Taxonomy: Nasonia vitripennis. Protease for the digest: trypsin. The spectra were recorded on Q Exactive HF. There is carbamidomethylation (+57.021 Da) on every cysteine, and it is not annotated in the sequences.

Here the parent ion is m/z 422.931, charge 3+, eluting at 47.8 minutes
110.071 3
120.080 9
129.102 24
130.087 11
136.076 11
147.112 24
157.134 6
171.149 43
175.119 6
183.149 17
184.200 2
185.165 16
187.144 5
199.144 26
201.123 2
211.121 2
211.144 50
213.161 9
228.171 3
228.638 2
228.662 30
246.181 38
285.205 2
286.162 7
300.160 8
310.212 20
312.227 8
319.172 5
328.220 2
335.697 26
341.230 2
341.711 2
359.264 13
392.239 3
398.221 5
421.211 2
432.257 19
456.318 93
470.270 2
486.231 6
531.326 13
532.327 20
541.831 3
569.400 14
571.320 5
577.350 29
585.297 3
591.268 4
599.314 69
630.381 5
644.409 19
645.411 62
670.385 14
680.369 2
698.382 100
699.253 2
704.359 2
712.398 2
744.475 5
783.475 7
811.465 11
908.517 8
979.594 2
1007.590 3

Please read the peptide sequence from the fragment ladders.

With a charge of 3+, the precursor at m/z 422.931 amounts to 1265.771 Da as a neutral molecule.

Take water plus a proton (19.018) as the start and read the y series from the C-terminus:
y1 147.112: +128.094 = K
y2 246.181: +99.069 = V
y3 359.264: +113.083 = L/I
y4 456.318: +97.054 = P
y5 569.400: +113.082 = L/I
From the last y ion up to MH+: 697.38 = a gap, not read here

b series, reading in from the N-terminus, initial value a proton (1.007):
b? 341.230: +340.223 = a gap, not read here
b? 470.270: +129.040 = E
b? 599.314: +129.044 = E
b? 698.382: +99.068 = V
b? 811.465: +113.083 = L/I
b? 908.517: +97.052 = P
Delta (MH+ - H2O - last b): 340.25 = a gap, not read here

These steps get as far as [340.223]EEVLPLVK, leaving the gaps open. L stands for leucine or isoleucine, which have the same mass.

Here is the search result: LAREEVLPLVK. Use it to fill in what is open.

LAR weighs 340.222, for the gap of 340.223.
The whole peptide comes to 1265.771 Da, against 1265.771 measured.

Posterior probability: 0.99
Annotated peaks: b6 = 698.382; y4 = 456.318; b5 = 599.314; int(LP) = 211.144; y2 = 246.181; y4²⁺ = 228.662; y10²⁺ = 577.350; y1 = 147.112; y1-H2O = 129.102; int(VLP) = 310.212; int(LP-CO) = 183.149; int(VL-CO) = 185.165; y5 = 569.400; a6 = 670.385; y3 = 359.264; y1-NH3 = 130.087; b7 = 811.465; int(VL) = 213.161; b8 = 908.517; b5²⁺ = 300.160; a7 = 783.475; int(AREE) = 486.231; a2 = 157.134; a5 = 571.320; y2-H2O = 228.171; y9²⁺ = 541.831; b3 = 341.230; y5²⁺ = 285.205; b6-H2O = 680.369; b4 = 470.270
Looks chimeric with: VVLVLSGR (2+, m/z 421.78): y1 = 175.119; b2 = 199.144; b3 = 312.227; y3 = 319.172; y4 = 432.257; y5 = 531.326; y6 = 644.409